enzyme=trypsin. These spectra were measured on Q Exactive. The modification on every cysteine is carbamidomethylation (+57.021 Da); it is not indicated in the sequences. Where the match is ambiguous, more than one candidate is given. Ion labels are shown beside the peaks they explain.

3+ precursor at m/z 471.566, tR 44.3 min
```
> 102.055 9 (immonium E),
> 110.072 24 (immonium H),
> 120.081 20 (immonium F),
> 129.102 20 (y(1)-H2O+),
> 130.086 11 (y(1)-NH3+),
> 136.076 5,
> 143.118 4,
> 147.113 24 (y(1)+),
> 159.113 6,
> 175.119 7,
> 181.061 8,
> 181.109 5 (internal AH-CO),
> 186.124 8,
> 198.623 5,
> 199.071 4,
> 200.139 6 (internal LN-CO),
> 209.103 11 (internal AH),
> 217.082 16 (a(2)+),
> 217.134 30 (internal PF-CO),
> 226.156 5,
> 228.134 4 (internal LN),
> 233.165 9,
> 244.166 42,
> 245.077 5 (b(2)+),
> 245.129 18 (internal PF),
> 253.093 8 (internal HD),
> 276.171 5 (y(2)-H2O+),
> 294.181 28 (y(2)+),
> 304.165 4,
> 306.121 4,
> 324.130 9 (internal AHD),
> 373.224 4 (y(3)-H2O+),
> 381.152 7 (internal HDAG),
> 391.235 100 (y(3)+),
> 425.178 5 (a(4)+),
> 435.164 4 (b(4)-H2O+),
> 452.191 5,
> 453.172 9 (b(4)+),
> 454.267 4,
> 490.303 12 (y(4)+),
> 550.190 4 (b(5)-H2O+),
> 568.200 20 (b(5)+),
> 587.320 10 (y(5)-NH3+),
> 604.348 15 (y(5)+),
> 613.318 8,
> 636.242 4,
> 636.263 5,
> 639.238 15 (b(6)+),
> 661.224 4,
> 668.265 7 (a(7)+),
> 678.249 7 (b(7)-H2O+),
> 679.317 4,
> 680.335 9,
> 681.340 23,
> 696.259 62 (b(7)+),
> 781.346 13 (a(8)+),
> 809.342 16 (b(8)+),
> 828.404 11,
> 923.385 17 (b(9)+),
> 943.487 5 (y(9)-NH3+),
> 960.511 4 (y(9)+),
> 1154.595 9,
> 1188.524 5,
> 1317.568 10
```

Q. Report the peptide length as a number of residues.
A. Length: 13 residues.

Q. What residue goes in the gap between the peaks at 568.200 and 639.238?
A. Gap: 71.038 | Match: alanine (A) | Residue mass: 71.037

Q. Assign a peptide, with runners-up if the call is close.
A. DEAHDAGLNVPFK (prob. 99%)

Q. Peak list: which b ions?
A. b2, b4, b5, b6, b7, b8 and b9.

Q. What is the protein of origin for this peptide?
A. Tyrosine phenol-lyase (tpl, A0A0B7GY79, Treponema phagedenis), residues 149 to 161.

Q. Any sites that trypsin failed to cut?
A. Zero missed sites.

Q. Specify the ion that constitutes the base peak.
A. The identity of the m/z 391.235 peak is y(3)+: the last 3 residues (PFK), charge 1+.